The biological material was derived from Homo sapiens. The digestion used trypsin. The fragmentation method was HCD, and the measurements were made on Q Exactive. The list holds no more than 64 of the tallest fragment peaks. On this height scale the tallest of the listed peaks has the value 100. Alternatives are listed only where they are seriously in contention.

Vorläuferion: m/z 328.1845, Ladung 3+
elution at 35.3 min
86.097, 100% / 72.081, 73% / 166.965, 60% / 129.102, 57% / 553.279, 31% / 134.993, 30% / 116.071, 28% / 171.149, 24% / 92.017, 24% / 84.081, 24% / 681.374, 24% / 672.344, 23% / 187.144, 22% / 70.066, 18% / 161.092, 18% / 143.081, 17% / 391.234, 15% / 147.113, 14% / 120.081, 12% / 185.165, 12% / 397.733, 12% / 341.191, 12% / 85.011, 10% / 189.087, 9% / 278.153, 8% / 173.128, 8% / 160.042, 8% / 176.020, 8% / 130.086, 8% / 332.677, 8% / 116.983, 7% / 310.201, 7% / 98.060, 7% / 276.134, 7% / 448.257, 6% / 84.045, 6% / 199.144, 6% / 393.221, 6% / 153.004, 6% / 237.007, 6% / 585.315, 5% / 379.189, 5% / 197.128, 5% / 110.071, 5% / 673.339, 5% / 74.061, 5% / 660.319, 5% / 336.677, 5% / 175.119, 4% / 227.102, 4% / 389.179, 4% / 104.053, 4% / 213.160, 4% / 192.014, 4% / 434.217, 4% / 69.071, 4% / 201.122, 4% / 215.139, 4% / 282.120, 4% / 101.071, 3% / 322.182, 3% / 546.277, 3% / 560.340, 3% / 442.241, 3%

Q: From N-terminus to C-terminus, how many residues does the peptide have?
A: Its length is 8 residues.

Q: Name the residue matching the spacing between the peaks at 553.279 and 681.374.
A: The difference is 128.095, which corresponds to lysine (K), residue mass 128.095.

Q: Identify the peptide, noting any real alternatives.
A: STIKFQMK (prob. 99%)

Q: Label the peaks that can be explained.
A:
- 74.06: y_1^2
- 84.05: Q-NH3 immonium
- 84.08: K-NH3 immonium
- 86.10: L/I immonium
- 101.07: Q immonium
- 104.05: M immonium
- 120.08: F immonium
- 129.10: y_1-H2O
- 130.09: y_1-NH3
- 147.11: y_1
- 161.09: a_2
- 189.09: b_2
- 278.15: y_2
- 322.18: precursor-H2O^3
- 332.68: y_5-NH3^2
- 341.19: y_5^2
- 397.73: y_6^2
- 448.26: y_7^2
- 553.28: y_4
- 681.37: y_5